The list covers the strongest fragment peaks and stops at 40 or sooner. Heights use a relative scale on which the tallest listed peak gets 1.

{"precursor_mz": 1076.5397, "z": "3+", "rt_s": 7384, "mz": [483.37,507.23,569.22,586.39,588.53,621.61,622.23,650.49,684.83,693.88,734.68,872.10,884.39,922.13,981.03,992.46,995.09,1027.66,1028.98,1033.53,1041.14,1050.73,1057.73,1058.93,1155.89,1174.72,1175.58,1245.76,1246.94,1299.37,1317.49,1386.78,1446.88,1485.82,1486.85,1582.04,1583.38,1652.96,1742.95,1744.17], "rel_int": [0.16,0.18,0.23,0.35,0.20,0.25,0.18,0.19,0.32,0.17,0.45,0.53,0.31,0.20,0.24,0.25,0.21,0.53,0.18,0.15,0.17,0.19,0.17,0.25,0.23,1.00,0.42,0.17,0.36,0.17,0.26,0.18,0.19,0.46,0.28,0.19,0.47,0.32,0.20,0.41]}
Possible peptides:
- [TMT6plex]-EGDPATATGAAAGSVPAEEAAPQLQLSFADR, probability 60%
Fragment matches:
- y10, 1174.72
- y11, 1245.76
- y16, 1742.95
- y16^2, 872.10
- y20^2, 1028.98
- b11^2, 586.39
- b14, 1386.78
- b14^2, 693.88
- b15, 1485.82
- b20^2, 992.46
- b21^2, 1027.66
- b26^2, 1317.49
- b15-H2O^2, 734.68
- y10 13C, 1175.58
- b15 13C, 1486.85

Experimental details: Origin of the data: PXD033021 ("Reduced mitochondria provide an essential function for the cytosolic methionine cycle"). Taxon: Paratrimastix pyriformis. Conditions of this sample: material: cells; tmt channels: differential centrifugation subcellular fractions (LOPIT). For digestion, trypsin was used. Instrument and fragmentation method: Orbitrap Fusion, CID. Fragment tolerance: 0.5 m/z.